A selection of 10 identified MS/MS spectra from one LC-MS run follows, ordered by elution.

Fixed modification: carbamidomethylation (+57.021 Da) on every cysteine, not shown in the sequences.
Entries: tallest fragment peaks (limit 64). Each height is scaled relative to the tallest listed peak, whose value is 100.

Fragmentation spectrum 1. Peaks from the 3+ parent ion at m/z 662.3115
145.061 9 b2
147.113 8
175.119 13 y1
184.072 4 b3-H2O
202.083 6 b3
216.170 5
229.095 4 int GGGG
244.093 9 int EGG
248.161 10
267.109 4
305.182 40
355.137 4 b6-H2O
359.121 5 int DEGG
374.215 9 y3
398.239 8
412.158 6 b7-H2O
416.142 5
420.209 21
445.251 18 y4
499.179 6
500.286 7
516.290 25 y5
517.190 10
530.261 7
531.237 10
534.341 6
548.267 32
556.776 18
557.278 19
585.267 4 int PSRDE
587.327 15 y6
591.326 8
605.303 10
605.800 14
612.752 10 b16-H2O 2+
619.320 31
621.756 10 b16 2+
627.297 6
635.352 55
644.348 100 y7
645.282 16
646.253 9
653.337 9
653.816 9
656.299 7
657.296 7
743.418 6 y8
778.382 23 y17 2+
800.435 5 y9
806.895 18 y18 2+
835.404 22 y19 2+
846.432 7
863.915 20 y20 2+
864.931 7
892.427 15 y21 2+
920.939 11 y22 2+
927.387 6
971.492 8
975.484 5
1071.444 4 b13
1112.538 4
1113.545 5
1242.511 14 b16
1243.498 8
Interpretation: SGGGGGGPSRDEGGGGVGAAAAQR, confident
Modified residues: none | Molecular formula: C76H125N31O32 | Theoretical neutral mass: 1983.9107 Da | Source protein: Uncharacterized protein (Esi_0049_0027, D7G2W5) | Protein's organism: Ectocarpus siliculosus

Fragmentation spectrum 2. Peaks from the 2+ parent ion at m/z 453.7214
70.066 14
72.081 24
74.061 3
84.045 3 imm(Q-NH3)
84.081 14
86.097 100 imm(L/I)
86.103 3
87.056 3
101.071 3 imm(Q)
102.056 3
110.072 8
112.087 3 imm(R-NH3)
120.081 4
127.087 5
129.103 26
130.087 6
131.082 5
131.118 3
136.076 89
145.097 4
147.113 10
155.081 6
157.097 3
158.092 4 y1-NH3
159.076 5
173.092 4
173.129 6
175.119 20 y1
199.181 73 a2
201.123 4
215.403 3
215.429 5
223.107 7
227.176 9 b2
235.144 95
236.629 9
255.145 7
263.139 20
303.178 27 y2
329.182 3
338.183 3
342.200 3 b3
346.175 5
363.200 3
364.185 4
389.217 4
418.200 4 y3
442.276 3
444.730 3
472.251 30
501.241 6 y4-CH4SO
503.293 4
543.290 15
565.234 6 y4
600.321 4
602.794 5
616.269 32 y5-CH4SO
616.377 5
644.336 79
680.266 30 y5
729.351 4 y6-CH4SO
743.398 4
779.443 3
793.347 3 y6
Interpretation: LIDM(ox)DQR, confident
Modified residues: oxidation on M4 | Molecular formula: C36H63N11O14S | Theoretical neutral mass: 905.4277 Da | Source protein: Uncharacterized protein (Esi_0011_0194, D8LCS1) | Protein's organism: Ectocarpus siliculosus

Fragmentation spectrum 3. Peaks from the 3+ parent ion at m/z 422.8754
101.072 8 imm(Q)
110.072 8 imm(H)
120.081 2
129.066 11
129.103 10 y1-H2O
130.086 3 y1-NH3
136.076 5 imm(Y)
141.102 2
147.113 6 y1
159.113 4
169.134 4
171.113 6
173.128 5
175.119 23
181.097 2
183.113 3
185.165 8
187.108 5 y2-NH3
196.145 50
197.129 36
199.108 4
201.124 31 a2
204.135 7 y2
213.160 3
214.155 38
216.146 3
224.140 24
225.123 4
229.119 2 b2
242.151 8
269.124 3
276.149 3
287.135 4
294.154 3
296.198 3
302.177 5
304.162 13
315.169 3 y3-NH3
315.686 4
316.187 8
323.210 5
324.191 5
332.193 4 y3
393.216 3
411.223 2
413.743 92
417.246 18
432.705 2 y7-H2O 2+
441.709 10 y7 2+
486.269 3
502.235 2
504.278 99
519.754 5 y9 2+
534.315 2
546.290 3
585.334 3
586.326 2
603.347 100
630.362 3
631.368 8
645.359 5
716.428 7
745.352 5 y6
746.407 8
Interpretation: DLGVHSYYQGK, probable
Modified residues: none | Molecular formula: C57H83N15O18 | Theoretical neutral mass: 1265.6041 Da | Source protein: AAA+ ATPase domain-containing protein (Esi_0031_0072, D8LKV9) | Protein's organism: Ectocarpus siliculosus

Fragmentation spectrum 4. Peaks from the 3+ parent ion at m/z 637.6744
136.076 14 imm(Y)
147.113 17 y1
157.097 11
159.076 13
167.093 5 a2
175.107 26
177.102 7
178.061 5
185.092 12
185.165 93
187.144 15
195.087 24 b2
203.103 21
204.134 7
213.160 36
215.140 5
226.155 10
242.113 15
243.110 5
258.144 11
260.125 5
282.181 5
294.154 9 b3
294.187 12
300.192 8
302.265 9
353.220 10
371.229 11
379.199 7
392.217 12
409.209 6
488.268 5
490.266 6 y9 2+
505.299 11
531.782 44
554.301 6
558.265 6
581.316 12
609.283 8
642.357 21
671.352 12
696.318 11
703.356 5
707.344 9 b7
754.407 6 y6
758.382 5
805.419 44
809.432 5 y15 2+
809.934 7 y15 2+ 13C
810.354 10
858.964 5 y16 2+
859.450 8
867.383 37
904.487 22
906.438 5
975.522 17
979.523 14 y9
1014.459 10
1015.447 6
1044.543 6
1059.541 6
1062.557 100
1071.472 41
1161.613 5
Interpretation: GHVVQDAPKPGAPFYTVK, probable
Modified residues: none | Molecular formula: C89H135N23O24 | Theoretical neutral mass: 1910.0050 Da | Source protein: Snu114, GTPase of the U5 snRNP particle (Snu114, D8LIZ9) | Protein's organism: Ectocarpus siliculosus
Apparently also in the isolation window: LVSAVYHLSTGK/2 at m/z 637.86, with 204.134 -> y2, 213.160 -> b2, 300.192 -> b3, 371.229 -> b4, 505.299 -> y5, 642.357 -> y6, 805.419 -> y7, 904.487 -> y8, 975.522 -> y9, 1062.557 -> y10

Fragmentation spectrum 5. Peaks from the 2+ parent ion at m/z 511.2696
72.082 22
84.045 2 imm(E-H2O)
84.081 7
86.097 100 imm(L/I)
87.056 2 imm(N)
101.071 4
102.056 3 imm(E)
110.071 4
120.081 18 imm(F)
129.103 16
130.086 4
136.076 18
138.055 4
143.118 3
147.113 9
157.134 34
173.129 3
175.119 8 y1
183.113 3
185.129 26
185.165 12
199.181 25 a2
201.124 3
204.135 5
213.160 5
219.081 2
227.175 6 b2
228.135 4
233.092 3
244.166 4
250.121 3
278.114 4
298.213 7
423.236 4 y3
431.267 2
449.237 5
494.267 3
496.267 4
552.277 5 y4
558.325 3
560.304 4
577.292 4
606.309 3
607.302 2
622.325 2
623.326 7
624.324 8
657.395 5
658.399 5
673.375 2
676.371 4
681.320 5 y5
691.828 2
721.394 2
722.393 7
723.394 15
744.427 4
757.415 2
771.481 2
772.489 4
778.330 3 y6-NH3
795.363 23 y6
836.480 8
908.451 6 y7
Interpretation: ILNEEFTR, confident
Modified residues: none | Molecular formula: C45H72N12O15 | Theoretical neutral mass: 1020.5240 Da | Source protein: Ferrochelatase (FECH, D7FNI1) | Protein's organism: Ectocarpus siliculosus

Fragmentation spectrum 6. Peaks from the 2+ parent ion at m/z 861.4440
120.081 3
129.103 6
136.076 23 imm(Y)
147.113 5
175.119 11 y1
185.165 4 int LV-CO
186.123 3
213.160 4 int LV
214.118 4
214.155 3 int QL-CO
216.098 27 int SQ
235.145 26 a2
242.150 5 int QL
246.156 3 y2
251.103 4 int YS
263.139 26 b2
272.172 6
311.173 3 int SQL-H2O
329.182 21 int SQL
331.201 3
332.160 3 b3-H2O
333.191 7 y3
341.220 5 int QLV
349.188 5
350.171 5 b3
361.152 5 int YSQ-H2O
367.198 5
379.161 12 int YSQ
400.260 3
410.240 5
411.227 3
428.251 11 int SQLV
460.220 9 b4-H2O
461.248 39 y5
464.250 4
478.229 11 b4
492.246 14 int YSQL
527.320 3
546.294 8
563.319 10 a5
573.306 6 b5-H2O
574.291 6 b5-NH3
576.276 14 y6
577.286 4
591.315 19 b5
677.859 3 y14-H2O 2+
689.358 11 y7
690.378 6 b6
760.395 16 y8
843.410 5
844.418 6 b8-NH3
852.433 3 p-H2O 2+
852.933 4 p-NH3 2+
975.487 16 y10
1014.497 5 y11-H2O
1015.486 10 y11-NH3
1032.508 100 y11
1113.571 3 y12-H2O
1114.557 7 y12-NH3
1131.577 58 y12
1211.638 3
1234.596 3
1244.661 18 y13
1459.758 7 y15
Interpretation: VYSQLVGNTAIDGASAR, confident
Modified residues: none | Molecular formula: C73H120N22O26 | Theoretical neutral mass: 1720.8744 Da | Source protein: Pyrophosphate--fructose 6-phosphate 1-phosphotransferase (Esi_0286_0022, D7FV23) | Protein's organism: Ectocarpus siliculosus

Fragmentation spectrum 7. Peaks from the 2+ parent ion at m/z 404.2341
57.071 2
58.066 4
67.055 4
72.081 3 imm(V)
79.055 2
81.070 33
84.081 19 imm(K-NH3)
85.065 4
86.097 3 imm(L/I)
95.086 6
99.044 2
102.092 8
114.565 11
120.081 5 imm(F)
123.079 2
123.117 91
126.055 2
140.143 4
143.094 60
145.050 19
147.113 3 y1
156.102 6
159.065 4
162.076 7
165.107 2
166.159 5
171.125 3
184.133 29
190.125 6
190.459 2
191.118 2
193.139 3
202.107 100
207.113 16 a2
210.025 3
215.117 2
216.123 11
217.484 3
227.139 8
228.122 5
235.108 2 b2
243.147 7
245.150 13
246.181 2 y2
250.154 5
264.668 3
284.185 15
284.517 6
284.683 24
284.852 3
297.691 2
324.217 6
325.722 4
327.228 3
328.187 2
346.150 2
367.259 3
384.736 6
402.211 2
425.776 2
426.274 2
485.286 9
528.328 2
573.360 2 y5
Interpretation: SFLDVVK, probable
Modified residues: none | Molecular formula: C38H62N8O11 | Theoretical neutral mass: 806.4538 Da | Source protein: HTH La-type RNA-binding domain-containing protein (Esi_0314_0021, D8LL21) | Protein's organism: Ectocarpus siliculosus

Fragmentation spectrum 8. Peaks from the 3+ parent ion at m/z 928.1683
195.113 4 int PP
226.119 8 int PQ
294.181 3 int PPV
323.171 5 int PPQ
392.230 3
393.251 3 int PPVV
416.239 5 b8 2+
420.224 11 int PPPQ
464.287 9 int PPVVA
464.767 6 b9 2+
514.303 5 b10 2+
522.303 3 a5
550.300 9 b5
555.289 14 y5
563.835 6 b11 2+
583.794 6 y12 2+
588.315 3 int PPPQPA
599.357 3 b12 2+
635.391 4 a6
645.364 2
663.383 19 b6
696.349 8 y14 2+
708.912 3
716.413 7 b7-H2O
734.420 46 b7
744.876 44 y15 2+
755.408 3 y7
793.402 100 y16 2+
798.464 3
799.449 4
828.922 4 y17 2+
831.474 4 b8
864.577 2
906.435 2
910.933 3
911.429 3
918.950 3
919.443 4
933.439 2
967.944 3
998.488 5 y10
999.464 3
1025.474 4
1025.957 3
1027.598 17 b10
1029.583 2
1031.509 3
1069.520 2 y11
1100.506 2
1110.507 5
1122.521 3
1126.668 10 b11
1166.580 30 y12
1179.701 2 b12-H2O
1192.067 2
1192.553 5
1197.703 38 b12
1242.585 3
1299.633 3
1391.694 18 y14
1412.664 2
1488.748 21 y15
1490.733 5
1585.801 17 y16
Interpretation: EVLAHIAPPVVAPPPQPAGGETVPAPDR, confident
Modified residues: none | Molecular formula: C126H200N34O37 | Theoretical neutral mass: 2781.4814 Da | Source protein: PI31 proteasome regulator N-terminal domain-containing protein (Esi_0051_0122, D7G3L0) | Protein's organism: Ectocarpus siliculosus

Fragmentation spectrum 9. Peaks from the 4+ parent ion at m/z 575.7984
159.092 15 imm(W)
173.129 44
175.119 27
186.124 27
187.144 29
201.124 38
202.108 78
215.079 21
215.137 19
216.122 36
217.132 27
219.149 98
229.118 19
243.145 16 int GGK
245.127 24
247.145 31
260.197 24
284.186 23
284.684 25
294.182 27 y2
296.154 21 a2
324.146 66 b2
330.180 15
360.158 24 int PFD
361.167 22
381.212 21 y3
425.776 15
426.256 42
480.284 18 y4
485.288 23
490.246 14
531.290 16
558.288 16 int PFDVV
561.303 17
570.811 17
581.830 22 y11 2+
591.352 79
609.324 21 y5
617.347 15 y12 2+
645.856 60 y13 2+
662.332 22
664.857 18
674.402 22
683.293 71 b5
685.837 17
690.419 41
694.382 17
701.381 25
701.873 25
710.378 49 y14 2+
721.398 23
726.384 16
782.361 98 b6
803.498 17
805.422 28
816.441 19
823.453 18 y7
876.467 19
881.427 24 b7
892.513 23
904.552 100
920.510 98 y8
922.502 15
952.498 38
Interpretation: HWPFDVVEGAGGKPTIEVSFK, confident
Modified residues: none | Molecular formula: C108H158N26O30 | Theoretical neutral mass: 2299.1637 Da | Source protein: Molecular chaperones HSP70/HSC70, HSP70 superfamily (HSP, D7FK90) | Protein's organism: Ectocarpus siliculosus
Apparently also in the isolation window: FVTIVPVTFK/2 at m/z 575.85, with 247.145 -> b2, 591.352 -> y5, 690.419 -> y6, 803.498 -> y7, 904.552 -> y8

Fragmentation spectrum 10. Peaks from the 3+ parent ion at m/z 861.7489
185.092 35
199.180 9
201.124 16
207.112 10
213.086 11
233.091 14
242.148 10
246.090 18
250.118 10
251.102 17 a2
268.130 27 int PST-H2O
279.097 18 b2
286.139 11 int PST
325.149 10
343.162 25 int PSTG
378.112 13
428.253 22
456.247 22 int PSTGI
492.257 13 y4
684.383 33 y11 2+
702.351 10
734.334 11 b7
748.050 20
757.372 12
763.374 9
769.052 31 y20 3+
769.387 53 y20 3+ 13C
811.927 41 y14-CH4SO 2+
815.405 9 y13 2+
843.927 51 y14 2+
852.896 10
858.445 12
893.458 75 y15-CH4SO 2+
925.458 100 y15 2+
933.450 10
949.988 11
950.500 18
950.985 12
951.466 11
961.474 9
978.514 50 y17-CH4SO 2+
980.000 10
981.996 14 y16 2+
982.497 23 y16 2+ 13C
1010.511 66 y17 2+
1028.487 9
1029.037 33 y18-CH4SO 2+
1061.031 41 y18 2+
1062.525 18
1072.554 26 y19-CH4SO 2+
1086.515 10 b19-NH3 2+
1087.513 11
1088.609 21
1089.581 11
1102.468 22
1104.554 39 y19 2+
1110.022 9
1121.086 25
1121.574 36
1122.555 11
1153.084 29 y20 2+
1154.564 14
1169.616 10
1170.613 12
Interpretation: YDPSTGIYGM(ox)DFFVVLNRPGYR, probable
Modified residues: oxidation on M10 | Molecular formula: C119H171N29O34S | Theoretical neutral mass: 2582.2264 Da | Source protein: 50S ribosomal protein L5, chloroplastic (Esi_0175_0012, D7FN46) | Protein's organism: Ectocarpus siliculosus

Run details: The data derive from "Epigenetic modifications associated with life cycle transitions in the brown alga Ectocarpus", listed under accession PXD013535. The sample material stems from Ectocarpus siliculosus. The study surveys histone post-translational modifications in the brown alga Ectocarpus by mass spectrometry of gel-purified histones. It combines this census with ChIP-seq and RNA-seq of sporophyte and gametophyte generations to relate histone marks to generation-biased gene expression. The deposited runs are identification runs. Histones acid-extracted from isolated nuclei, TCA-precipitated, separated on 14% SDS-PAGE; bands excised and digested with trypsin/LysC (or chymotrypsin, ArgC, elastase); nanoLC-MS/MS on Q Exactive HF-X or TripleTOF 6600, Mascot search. Protein digestion was performed with trypsin. The peptide ions were fragmented by HCD; the mass spectrometer was Q Exactive HF-X.